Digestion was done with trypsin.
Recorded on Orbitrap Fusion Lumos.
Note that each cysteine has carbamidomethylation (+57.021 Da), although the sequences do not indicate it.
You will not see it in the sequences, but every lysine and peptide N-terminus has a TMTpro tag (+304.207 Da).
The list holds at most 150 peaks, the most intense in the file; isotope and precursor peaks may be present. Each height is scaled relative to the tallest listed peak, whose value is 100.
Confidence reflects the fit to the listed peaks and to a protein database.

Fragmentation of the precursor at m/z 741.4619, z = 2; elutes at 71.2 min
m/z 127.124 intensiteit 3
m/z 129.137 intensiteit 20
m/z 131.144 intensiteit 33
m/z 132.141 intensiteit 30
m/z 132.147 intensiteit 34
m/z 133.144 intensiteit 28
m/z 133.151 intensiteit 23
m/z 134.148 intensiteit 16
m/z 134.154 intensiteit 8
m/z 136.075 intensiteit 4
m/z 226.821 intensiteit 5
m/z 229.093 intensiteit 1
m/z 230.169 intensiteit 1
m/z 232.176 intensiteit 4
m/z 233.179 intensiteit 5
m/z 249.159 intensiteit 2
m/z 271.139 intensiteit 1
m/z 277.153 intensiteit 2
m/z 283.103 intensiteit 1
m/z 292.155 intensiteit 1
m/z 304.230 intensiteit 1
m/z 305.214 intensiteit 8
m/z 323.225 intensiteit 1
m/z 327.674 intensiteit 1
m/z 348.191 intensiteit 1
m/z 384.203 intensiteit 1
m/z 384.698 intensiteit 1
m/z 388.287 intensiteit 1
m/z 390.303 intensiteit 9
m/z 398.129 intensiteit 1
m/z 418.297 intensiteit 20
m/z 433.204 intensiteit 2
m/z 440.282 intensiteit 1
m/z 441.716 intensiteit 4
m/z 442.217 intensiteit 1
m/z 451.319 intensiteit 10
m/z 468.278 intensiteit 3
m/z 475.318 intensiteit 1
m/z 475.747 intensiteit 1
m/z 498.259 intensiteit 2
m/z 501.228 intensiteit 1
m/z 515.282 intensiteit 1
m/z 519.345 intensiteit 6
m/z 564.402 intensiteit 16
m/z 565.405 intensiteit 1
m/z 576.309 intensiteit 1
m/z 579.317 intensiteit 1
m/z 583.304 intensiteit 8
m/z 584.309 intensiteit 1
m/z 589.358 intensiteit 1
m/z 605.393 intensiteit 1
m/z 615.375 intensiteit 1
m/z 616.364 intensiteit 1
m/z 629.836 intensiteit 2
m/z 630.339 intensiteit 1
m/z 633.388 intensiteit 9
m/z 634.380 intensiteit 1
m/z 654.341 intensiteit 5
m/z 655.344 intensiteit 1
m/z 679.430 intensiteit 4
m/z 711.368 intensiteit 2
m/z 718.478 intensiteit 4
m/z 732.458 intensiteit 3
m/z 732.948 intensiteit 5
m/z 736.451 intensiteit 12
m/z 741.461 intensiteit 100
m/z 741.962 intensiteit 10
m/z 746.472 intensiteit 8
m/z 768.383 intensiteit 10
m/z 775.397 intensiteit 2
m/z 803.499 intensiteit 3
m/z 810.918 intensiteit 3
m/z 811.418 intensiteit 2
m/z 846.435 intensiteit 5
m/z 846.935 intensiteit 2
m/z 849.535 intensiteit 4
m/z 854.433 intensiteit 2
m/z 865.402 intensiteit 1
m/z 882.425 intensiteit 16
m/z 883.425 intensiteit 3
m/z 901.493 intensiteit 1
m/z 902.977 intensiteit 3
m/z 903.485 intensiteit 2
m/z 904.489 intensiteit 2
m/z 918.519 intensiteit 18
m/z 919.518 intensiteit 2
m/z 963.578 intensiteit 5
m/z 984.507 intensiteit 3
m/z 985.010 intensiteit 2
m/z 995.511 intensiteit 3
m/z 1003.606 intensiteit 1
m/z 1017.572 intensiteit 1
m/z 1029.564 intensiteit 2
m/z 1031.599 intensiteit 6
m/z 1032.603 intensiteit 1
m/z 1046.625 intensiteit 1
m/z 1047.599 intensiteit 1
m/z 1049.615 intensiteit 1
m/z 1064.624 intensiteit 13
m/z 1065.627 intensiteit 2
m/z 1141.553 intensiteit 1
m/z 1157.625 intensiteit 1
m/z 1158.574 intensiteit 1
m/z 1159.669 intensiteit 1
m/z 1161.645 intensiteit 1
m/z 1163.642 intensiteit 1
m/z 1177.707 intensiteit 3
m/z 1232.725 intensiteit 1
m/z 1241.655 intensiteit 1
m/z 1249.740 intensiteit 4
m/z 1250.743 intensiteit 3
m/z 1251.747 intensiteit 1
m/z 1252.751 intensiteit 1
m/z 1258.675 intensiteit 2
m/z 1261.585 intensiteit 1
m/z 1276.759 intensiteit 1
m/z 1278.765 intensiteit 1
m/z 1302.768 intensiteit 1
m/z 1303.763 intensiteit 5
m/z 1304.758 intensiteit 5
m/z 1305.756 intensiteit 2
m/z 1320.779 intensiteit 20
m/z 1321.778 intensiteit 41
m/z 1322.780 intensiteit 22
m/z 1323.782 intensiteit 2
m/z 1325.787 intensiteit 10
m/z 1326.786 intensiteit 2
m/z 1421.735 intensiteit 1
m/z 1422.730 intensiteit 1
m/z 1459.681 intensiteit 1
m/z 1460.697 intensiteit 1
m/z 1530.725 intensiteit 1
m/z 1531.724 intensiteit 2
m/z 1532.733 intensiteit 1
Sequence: ITNLGDLK
Posterior probability: 99%
Alternatives: n/a
PTMs: only the fixed ones
Theoretical neutral mass: 1480.9110 Da
Precursor mass error: -1.2 ppm
Intensity explained: 63%
Measured neutral mass: 1480.909 Da
Ions assigned: 127.12 reporter ion | 129.14 reporter ion | 131.14 reporter ion | 132.14 reporter ion | 132.15 reporter ion | 133.14 reporter ion | 133.15 reporter ion | 134.15 reporter ion | 134.15 reporter ion | 305.21 cleaved tag | 390.30 a1 | 418.30 b1 | 451.32 y1 | 519.35 b2 | 564.40 y2 | 565.41 y2 M+1 | 605.39 a3 | 615.38 b3-H2O | 616.36 b3-NH3 | 633.39 b3 | 679.43 y3 | 718.48 a4 | 732.46 p-H2O^2 | 732.95 p-NH3^2 | 736.45 y4 | 741.46 p^2 | 741.96 p^2 M+1 | 746.47 b4 | 803.50 b5 | 849.54 y5 | 901.49 b6-NH3 | 918.52 b6 | 919.52 b6 M+1 | 963.58 y6 | 1003.61 a7 | 1031.60 b7 | 1032.60 b7 M+1 | 1047.60 y7-NH3 | 1064.62 y7 | 1065.63 y7 M+1